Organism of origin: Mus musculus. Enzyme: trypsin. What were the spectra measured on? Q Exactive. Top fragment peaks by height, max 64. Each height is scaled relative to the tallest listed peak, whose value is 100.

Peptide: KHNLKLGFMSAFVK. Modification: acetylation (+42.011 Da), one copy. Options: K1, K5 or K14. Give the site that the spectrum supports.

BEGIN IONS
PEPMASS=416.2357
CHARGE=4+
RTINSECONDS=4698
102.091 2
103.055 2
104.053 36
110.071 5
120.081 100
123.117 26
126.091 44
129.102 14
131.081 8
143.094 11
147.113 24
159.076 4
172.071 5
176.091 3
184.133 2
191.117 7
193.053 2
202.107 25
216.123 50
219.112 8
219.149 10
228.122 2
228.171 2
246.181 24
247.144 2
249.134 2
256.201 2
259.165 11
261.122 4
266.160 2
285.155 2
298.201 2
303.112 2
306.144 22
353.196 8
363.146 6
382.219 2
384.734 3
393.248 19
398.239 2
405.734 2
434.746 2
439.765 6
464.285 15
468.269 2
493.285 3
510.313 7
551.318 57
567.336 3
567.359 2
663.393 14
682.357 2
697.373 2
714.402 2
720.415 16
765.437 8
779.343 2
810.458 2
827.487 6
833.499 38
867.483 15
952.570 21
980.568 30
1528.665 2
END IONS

The answer is K5, corresponding to KHNLK(+42.01)LGFMSAFVK. It is K5, and not K1, that fits b4^2+ at 247.144, b2 at 266.160 and b4 at 493.285. Judged by y5 at 551.318, b7 at 833.499 and b8 at 980.568, the fit is to K5 and not to K14.

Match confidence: 99%
Assignments:
- 104.053: imm. M
- 110.071: imm. H
- 120.081: imm. F
- 126.091: imm. K(ac)-17
- 129.102: y1-18
- 131.081: int(SA-28)
- 147.113: y1
- 159.076: int(SA)
- 191.117: int(AF-28)
- 219.112: int(AF)
- 228.171: y2-18
- 246.181: y2
- 247.144: b4^2+
- 249.134: b2-17
- 266.160: b2
- 306.144: int(SAF)
- 393.248: y3
- 398.239: int(NLK(+42.01))
- 464.285: y4
- 493.285: b4
- 551.318: y5
- 663.393: b5
- 682.357: y6
- 833.499: b7
- 952.570: a8
- 980.568: b8